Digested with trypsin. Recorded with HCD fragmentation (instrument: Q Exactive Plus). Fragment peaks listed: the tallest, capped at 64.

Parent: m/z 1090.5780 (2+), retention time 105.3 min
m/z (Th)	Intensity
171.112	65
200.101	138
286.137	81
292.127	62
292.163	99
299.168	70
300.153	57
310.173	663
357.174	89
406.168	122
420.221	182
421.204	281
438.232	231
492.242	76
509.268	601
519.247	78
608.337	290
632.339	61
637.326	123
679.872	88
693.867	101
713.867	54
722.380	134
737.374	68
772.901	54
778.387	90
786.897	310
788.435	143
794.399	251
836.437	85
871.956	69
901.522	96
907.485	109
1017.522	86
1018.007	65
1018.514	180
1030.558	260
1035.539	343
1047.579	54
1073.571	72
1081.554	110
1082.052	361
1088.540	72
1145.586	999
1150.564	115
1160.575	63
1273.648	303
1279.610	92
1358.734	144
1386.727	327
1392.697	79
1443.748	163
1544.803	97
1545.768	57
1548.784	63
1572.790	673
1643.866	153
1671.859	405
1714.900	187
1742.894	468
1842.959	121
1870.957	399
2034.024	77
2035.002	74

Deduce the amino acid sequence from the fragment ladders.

The neutral mass of the precursor (m/z 1090.5780, 2+) is 2179.141 Da.

Reading the y ions from the C-terminus, with water plus a proton (19.018) as the start:
y2 310.173: +291.155 = possibly K + Y (order not shown)
y3 438.232: +128.059 = Q
y4 509.268: +71.036 = A
y5 608.337: +99.069 = V
y6 737.374: +129.037 = E
y7 794.399: +57.025 = G
y8 907.485: +113.086 = L/I
y9 1035.539: +128.054 = Q
y10 1150.564: +115.025 = D
y11 1279.610: +129.046 = E
y12 1392.697: +113.087 = L/I
y13 1548.784: +156.087 = R
Going from the last y ion to the whole peptide (MH+): 631.36 = a gap of unknown composition

Stepping through the b ions from the N-terminus, beginning from a proton (1.007):
b? 406.168: +405.161 = a gap of unknown composition
b? 519.247: +113.079 = L/I
b? 632.339: +113.092 = L/I
b? 788.435: +156.096 = R
b? 901.522: +113.087 = L/I
b? 1030.558: +129.036 = E
b? 1145.586: +115.028 = D
b? 1273.648: +128.062 = Q
b? 1386.727: +113.079 = L/I
b? 1443.748: +57.021 = G
b? 1572.790: +129.042 = E
b? 1671.859: +99.069 = V
b? 1742.894: +71.035 = A
b? 1870.957: +128.063 = Q
b? 2034.024: +163.067 = Y
Last b -> MH+ - H2O (whole peptide): 128.11 = K

Together the steps give (405.161 Da)LLRLEDQLGEVAQYK, with each open stretch written as its mass. Mass does not tell L from I, so L stands for either.

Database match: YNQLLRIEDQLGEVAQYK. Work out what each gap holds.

- YNQ: calculated 405.165, observed 405.161
Whole peptide: calculated 2179.127 Da, measured 2179.141.

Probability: 0.90
Peak annotations: 171.112 int LG | 200.101 int AQ | 286.137 int GEV | 292.127 int QY | 292.163 y2-18 | 299.168 int QLG | 300.153 int LGE | 310.173 y2 | 357.174 int DQL | 406.168 b3 | 420.221 y3-18 | 421.204 y3-17 | 438.232 y3 | 492.242 y4-17 | 509.268 y4 | 519.247 b4 | 608.337 y5 | 632.339 b5 | 637.326 b10^2 | 693.867 b11^2 | 713.867 b12-17^2 | 722.380 b12^2 | 737.374 y6 | 778.387 b13-17^2 | 786.897 b13^2 | 788.435 b6 | 794.399 y7 | 836.437 b14^2 | 871.956 b15^2 | 901.522 b7 | 907.485 y8 | 1017.522 b17^2 | 1018.514 y9-17 | 1030.558 b8 | 1035.539 y9 | 1081.554 parent-18^2 | 1082.052 parent-17^2 | 1145.586 b9 | 1150.564 y10 | 1273.648 b10 | 1279.610 y11 | 1358.734 a11 | 1386.727 b11 | 1392.697 y12 | 1443.748 b12 | 1544.803 a13 | 1548.784 y13 | 1572.790 b13 | 1643.866 y14-18 | 1671.859 b14 | 1714.900 a15 | 1742.894 b15 | 1842.959 a16 | 1870.957 b16 | 2034.024 b17